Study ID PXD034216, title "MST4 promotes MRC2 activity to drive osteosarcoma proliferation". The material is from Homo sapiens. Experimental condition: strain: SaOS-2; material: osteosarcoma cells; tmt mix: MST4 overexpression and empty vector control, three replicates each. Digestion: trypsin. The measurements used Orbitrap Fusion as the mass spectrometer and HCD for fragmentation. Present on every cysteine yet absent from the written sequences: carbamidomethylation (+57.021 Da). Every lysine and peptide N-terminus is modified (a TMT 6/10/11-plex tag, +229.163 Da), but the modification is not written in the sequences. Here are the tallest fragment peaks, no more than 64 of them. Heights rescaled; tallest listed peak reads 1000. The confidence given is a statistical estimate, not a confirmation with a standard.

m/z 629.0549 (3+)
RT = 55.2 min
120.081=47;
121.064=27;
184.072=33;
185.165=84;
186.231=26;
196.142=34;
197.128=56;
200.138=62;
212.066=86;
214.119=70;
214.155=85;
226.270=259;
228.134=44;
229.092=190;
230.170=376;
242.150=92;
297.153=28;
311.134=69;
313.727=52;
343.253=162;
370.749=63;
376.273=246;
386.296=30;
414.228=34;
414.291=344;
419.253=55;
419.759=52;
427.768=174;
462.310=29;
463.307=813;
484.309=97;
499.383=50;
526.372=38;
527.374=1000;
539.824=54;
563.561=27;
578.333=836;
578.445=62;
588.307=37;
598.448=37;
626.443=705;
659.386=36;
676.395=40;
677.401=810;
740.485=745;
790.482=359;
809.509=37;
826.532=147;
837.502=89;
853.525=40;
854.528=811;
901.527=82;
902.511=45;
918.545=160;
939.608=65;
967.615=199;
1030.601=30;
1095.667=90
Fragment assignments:
y(1)	376.273
y(2)	463.307
y(3)	578.333
y(4)	677.401
y(5)	790.482
y(6)	918.545
b(1)	343.253
b(2)	414.291
b(3)	527.374
b(4)	626.443
b(5)	740.485
b(6)	854.528
b(7)	967.615
b(8)	1095.667
y(4)-18	659.386
b(6)-17	837.502
a(2)	386.296
a(3)	499.383
a(4)	598.448
a(6)	826.532
int(NL-28)	200.138
int(VN)	214.119
int(LQ-28)	214.155
int(NL)	228.134
int(NN)	229.092
int(LQ)	242.150
tag ion	230.170
Sequence: LALVNNLQIVDSK
Probability: 99%
PTMs: only the fixed ones
Molecular formula: C79[13C]8H151N19[15N]2O24
Calculated monoisotopic mass: 1884.1450 Da
Explained intensity: 82%
Bond coverage: 12 of 12
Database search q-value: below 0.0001
Protein match: RAB11-binding protein RELCH (RELCH, Q9P260)
Location: 1093-1105
Taxon: Homo sapiens
Precursor neutral mass: 1884.143 Da
Residues whose order the peaks leave open: none